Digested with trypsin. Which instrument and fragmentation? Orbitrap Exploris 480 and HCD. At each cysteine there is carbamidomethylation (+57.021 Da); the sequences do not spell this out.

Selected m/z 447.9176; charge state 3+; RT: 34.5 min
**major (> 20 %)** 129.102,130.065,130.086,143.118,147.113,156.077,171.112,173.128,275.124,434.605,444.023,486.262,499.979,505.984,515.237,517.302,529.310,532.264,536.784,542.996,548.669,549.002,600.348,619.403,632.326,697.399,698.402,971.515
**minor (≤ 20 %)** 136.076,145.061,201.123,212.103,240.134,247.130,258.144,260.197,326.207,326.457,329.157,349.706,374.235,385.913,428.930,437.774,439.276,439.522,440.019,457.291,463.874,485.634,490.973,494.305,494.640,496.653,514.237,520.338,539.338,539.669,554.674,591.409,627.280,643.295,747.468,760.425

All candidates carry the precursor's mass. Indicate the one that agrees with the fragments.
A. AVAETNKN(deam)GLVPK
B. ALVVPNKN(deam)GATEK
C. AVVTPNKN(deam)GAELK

Candidate C, AVVTPNKN(deam)GAELK. How many b and y ions does each candidate match? 2 for A, 1 for B and 9 for C.

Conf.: confident
Matched peaks: 129.10: y1-H2O; 130.09: y1-NH3; 143.12: a2; 147.11: y1; 171.11: b2; 260.20: y2; 486.26: y9++; 517.30: y5; 536.78: y10++; 632.33: y6; 760.43: y7; 971.52: y9